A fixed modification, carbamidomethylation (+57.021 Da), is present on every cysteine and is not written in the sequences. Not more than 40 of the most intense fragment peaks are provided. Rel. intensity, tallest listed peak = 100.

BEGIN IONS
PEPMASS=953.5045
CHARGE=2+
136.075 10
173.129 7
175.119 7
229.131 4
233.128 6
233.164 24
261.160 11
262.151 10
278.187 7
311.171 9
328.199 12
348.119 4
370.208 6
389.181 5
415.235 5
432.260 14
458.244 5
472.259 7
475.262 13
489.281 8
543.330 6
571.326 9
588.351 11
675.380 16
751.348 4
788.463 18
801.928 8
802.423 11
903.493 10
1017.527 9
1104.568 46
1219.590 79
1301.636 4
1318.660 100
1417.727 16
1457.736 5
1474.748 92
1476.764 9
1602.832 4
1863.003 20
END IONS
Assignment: FIK(carb)GVVDSNDLSLNVSR - 70%; else (carb)-FIKGVVDSNDLSLNVSR - 20%
The peaks do not settle the modification site.
Organism: Pseudomonas aeruginosa
Fragment ions, assuming the first: y1 = 175.119, y2 = 262.151, y4 = 475.262, y6 = 675.380, y7 = 788.463, y8 = 903.493, y9 = 1017.527, y10 = 1104.568, y11 = 1219.590, y13 = 1417.727, y14 = 1474.748, b2 = 261.160, b3 = 432.260, b4 = 489.281, b5 = 588.351, b12 = 1318.660, y14-NH3 = 1457.736, b3-NH3 = 415.235, b4-NH3 = 472.259, b5-NH3 = 571.326, b12-NH3 = 1301.636, a2 = 233.164, internal K(carb)G = 229.131, internal K(carb)GV = 328.199

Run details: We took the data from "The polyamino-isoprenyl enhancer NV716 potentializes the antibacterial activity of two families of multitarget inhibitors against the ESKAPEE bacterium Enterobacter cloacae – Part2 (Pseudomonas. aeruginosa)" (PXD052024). organism=Pseudomonas aeruginosa BWHPSA046. Digest: trypsin. MS instrument: Q Exactive Plus. Where isotope peaks gave a fragment's charge, it was converted to its singly charged m/z.